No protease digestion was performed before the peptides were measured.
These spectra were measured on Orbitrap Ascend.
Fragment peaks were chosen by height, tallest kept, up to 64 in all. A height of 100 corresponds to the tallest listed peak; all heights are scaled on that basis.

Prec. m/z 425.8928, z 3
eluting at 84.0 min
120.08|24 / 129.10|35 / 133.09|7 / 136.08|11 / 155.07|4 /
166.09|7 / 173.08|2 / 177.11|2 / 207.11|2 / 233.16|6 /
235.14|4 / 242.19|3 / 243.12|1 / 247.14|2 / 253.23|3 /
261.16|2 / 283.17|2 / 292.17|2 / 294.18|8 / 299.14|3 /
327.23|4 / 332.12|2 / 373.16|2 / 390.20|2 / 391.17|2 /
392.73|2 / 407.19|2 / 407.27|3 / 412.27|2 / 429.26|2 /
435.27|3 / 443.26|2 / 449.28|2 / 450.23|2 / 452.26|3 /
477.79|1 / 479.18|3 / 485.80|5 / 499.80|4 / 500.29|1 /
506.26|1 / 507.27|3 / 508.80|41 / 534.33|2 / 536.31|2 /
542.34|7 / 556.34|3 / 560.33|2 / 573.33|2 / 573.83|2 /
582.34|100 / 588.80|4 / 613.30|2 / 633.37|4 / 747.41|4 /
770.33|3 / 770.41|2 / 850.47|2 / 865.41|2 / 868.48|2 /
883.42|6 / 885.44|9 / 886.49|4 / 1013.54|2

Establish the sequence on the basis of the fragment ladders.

Converting the precursor at m/z 425.8928 (3+) to neutral mass gives 1274.657 Da.

The y ladder begins at 19.018 (water plus a proton) and is read from the C-terminus:
y1 166.09: +147.07 = F
y2 294.18: +128.09 = K
y3 407.27: +113.09 = L/I
y4 536.31: +129.04 = E
y6 770.41: +234.10 = tentatively A + Y, or F + S, or H + P, order unknown
y7 885.44: +115.03 = D
y8 1013.54: +128.10 = K
Beyond the last y ion, up to the whole peptide (MH+): 262.12 = tentatively V + Y, order unknown

So far the sequence reads [262.12]KD[234.10]ELKF, with masses in place of the unread parts. Read L as L or I.

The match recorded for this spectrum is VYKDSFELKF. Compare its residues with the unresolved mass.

Gap 262.12 -> VY (262.132)
Gap 234.10 -> SF (234.100)
Peptide mass: 1274.655 Da (calculated).

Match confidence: 99%
Ion assignments: y1 166.09, y2 294.18, y3 407.27, y4 536.31, y6 770.41, y7 885.44, y8 1013.54, y8^2 507.27, y9^2 588.80, b4 506.26, a2 235.14, internal FEL 390.20, internal YKD 407.19, internal DSFE 479.18, imm F 120.08, imm Y 136.08